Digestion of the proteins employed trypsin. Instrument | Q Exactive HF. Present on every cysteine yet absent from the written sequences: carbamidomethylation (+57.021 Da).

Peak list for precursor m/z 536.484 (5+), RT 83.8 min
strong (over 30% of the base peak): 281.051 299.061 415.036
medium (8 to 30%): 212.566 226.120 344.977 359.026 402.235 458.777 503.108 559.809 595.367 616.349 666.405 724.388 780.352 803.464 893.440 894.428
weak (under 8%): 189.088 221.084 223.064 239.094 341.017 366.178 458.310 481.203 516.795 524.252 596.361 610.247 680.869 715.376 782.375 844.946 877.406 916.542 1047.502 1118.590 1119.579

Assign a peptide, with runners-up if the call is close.
AVEHLDDLPGALSELSDLHAHK[+42.0106]LR
Estimated confidence: 0.99

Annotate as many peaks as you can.
226.120 -> int(PGA); 366.178 -> int(VEH); 402.235 -> y6^2; 458.310 -> y3; 458.777 -> y7^2; 481.203 -> int(HLDD); 524.252 -> b10^2; 559.809 -> y9^2; 595.367 -> y4; 616.349 -> y10^2; 666.405 -> y5; 680.869 -> y11^2; 715.376 -> y12-H2O^2; 724.388 -> y12^2; 780.352 -> b7; 803.464 -> y6; 844.946 -> y15^2; 893.440 -> b8; 916.542 -> y7; 1047.502 -> b10; 1118.590 -> y9

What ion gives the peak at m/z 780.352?
The annotation at m/z 780.352 is b7, which stands for the first 7 residues (AVEHLDD), charge 1+.

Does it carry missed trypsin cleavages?
No.

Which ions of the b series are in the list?
b7, b8 and b10.